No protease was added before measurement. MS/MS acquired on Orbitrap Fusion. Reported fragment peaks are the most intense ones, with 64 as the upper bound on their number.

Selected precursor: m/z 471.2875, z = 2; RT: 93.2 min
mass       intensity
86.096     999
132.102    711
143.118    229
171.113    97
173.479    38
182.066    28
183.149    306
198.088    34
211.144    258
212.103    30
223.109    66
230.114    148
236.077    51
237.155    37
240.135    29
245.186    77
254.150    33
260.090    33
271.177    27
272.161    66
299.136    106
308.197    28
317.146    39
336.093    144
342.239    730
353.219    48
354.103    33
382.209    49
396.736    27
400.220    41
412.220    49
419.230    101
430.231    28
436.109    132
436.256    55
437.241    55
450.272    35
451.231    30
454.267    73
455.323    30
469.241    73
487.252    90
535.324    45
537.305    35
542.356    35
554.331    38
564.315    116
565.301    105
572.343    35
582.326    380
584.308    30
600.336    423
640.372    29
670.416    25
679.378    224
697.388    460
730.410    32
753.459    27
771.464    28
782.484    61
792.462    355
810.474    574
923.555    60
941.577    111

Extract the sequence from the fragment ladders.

The precursor at m/z 471.2875 with charge 2+ has a neutral mass of 940.560 Da.

y series, C-terminal end first, starting from the mass of water plus a proton (19.018):
y1 132.102: +113.084 = L/I
y2 245.186: +113.084 = L/I
y3 342.239: +97.053 = P
y4 455.323: +113.084 = L/I
y5 542.356: +87.033 = S
y6 670.416: +128.060 = Q
y7 771.464: +101.048 = T
Between the last y ion and the whole peptide (MH+): 170.10 = a gap that may be A + V, or G + L/I (this step gives no order)

Take a proton (1.007) as the start and read the b series from the N-terminus:
b2 171.113: +170.106 = a gap that may be A + V, or G + L/I (this step gives no order)
b3 272.161: +101.048 = T
b4 400.220: +128.059 = Q
b5 487.252: +87.032 = S
b6 600.336: +113.084 = L/I
b7 697.388: +97.052 = P
b8 810.474: +113.086 = L/I
Going from the last b ion to the whole peptide (MH+ minus water): 113.08 = L/I

Reading, N- to C-terminus: {170.106}TQSLPLL (unresolved stretches are given as masses). Leu and Ile weigh the same, so both are written L.

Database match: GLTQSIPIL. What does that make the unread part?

- GL: calculated 170.106, observed 170.106
Whole peptide: calculated 940.559 Da, measured 940.560.

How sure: 0.99
Peak assignments: 86.096 = imm. L/I, 342.239 = y3+, 132.102 = y1+, 810.474 = b8+, 697.388 = b7+, 600.336 = b6+, 582.326 = b6-H2O+, 792.462 = b8-H2O+, 183.149 = int(IP-CO), 211.144 = int(IP), 143.118 = a2+, 679.378 = b7-H2O+, 230.114 = int(TQ), 299.136 = int(TQS-H2O), 171.113 = b2+, 487.252 = b5+, 245.186 = y2+, 469.241 = b5-H2O+, 272.161 = b3+, 782.484 = a8+, 382.209 = b4-H2O+, 400.220 = b4+, 317.146 = int(TQS), 542.356 = y5+, 572.343 = a6+, 254.150 = b3-H2O+, 455.323 = y4+, 212.103 = int(TQ-H2O), 771.464 = y7+, 430.231 = int(LTQS), 753.459 = y7-H2O+, 670.416 = y6+